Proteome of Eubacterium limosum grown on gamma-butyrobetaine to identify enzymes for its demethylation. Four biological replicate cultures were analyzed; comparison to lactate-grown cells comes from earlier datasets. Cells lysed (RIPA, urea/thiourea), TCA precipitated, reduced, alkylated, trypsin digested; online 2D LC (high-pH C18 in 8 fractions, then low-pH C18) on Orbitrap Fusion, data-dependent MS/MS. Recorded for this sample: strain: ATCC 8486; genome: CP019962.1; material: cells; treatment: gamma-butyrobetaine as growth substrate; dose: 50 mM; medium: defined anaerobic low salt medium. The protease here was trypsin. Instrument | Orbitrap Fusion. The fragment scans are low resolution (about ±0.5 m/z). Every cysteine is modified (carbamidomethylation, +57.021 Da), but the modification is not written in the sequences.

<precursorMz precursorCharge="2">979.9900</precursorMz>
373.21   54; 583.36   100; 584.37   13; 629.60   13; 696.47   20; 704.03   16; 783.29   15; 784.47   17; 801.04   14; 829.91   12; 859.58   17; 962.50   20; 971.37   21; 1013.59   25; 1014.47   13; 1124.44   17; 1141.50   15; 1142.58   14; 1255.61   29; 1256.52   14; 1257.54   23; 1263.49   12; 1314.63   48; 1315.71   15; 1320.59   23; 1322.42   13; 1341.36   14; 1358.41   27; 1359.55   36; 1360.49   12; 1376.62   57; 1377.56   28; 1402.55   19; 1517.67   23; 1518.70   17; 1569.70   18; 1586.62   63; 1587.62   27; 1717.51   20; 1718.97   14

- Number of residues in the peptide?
  Number of residues: 17.

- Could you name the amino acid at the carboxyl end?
  K (lysine).

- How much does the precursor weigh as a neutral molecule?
  The m/z less the proton mass (1.00728), all multiplied by 2, is 1957.965 Da.

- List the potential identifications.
  LQAEDFNQTESLPLPEK, near certain, 99%

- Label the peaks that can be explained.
  373.21 = y3, 583.36 = y5, 584.37 = y5+i, 696.47 = y6, 783.29 = y7, 859.58 = y15^2, 1013.59 = y9, 1014.47 = y9+i, 1141.50 = y10, 1255.61 = y11, 1256.52 = y11+i, 1263.49 = b11, 1359.55 = b12-NH3, 1360.49 = b12-NH3+i, 1376.62 = b12, 1377.56 = b12+i, 1402.55 = y12, 1517.67 = y13, 1518.70 = y13+i, 1569.70 = b14-NH3, 1586.62 = b14, 1587.62 = b14+i